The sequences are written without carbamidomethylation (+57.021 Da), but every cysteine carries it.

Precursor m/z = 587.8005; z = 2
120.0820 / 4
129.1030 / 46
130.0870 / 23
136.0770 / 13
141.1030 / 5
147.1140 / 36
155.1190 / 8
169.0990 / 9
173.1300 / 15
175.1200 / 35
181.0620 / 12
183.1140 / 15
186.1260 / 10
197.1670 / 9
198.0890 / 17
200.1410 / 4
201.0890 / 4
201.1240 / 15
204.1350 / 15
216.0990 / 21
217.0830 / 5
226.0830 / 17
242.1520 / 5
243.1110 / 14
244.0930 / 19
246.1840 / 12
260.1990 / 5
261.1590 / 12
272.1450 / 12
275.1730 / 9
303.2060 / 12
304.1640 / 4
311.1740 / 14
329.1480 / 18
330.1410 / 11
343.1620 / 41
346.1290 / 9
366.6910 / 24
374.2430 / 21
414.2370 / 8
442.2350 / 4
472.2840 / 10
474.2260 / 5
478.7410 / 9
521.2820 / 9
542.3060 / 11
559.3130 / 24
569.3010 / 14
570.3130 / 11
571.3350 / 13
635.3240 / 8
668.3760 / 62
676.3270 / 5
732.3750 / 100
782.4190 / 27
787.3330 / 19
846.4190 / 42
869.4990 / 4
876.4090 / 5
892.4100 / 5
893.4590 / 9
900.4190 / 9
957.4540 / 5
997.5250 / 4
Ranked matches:
  LSQNPNM(ox)AGVK [very high]
Mods: oxidation on M7; Chemical formula: C48H83N15O17S; Share of listed intensity explained: 50%; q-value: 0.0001; Measured neutral mass: 1173.586 Da; Order not fixed by the main ion series: L1-S2
Fragment matches:
y1: 147.1140
y2: 246.1840
y3: 303.2060
y4: 374.2430
y5: 521.2820
y6: 635.3240
y7: 732.3750
y7(2+): 366.6910
y8: 846.4190
b2: 201.1240
y1-H2O: 129.1030
y1-NH3: 130.0870
y7-CH4SO: 668.3760
y8-CH4SO: 782.4190
y9-NH3: 957.4540
b2-H2O: 183.1140
b3-H2O: 311.1740
a2: 173.1300
int SQN: 330.1410

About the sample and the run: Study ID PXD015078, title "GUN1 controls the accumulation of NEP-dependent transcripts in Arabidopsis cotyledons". Taxonomy: Arabidopsis thaliana. The sample: strain: Col-0; genotype: wild type; material: seedlings (cotyledons); treatment: lincomycin; time: 6 days after sowing; extract: soluble protein fraction. Digestion protease: trypsin. Measured on Q Exactive.